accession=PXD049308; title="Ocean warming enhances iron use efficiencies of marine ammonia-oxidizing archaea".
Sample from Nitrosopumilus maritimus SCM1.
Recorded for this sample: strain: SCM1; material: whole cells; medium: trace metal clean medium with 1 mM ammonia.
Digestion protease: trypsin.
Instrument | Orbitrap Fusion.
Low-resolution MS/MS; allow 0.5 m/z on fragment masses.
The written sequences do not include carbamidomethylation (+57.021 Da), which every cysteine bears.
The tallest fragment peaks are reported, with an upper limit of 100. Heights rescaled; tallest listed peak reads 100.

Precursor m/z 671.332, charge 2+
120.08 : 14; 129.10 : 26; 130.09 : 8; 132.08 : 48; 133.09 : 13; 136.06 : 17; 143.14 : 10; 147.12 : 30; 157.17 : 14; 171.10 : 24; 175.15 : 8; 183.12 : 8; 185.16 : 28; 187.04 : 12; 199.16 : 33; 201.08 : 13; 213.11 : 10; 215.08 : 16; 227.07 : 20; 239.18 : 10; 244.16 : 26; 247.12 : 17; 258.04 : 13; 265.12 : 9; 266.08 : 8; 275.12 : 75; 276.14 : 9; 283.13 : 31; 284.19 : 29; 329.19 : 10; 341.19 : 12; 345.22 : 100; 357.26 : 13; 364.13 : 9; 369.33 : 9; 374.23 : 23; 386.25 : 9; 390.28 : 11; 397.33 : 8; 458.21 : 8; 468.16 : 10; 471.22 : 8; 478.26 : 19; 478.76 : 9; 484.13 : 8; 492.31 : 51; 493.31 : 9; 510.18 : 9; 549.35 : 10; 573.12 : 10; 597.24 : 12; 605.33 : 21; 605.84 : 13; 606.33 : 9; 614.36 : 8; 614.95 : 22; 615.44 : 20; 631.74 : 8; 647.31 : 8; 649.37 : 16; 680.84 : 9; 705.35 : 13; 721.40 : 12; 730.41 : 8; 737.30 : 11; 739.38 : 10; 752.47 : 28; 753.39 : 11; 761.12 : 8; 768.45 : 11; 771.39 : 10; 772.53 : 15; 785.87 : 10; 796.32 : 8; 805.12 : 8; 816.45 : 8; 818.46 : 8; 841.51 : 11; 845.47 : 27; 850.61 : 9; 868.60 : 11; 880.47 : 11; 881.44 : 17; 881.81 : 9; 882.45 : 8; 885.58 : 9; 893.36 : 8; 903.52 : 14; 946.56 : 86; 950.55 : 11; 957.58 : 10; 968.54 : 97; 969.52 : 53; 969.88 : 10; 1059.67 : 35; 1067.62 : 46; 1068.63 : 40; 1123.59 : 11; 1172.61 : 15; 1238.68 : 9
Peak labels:
  345.22 y3
  968.54 y8
  275.12 b2
  969.52 y8 iso1
  492.31 y4
  1067.62 y9
  1068.63 y9 iso1
  147.12 y1
  752.47 y6
  129.10 y1-H2O
  374.23 b3
  605.33 y5
  247.12 a2
  881.44 y7
  120.08 imm(F)
  258.04 b2-NH3
  737.30 b6
  753.39 y6 iso1
  950.55 y8-H2O
  493.31 y4 iso1
  614.36 y10 2+
Top hit: NCVSEFIFPTK
Reliability: 0.98
Alternatives: none
Modifications: only the fixed ones
Elemental formula: C61H92N14O18S
Calculated mass: 1340.6435 Da
Bonds covered: 9 of 10
Protein: Iron-containing alcohol dehydrogenase (Nmar_0161, A9A1T6)
Protein positions: 15-25
Taxon: Nitrosopumilus maritimus
Neutral mass: 1340.649 Da
Residues the ladder does not order: P9-T10